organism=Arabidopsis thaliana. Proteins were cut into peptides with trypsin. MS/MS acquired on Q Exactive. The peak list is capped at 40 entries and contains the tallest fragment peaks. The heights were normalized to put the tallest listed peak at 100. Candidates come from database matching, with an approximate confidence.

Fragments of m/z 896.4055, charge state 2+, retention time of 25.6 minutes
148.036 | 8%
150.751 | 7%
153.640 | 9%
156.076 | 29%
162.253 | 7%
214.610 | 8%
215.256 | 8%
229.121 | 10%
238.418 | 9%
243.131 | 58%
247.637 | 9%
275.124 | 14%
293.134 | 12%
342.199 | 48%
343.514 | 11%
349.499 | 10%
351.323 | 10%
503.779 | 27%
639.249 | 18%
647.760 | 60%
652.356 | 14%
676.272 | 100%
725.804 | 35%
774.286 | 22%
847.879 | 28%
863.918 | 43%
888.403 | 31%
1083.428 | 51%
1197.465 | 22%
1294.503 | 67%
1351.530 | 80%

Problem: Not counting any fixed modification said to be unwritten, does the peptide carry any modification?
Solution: Nope.

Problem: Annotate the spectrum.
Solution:
- 156.076: y(1)
- 293.134: y(2)
- 774.286: y(7)
- 1083.428: y(10)
- 1197.465: y(12)
- 1294.503: y(13)
- 647.760: y(13)++
- 1351.530: y(14)
- 676.272: y(14)++
- 725.804: y(15)++
- 243.131: b(2)
- 342.199: b(3)
- 652.356: b(7)
- 275.124: y(2)-H2O

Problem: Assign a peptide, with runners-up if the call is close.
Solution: LEVVGPGGPPDGHGDDHH 99%

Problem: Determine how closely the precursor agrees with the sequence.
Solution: The calculated m/z equals 896.4059; accordingly, the error equals -0.4 ppm.

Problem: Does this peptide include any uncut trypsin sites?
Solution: The peptide contains none.

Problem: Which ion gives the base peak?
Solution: Ion y(14)++ is the peak at m/z 676.272: the last 14 residues (GPGGPPDGHGDDHH), charge 2+.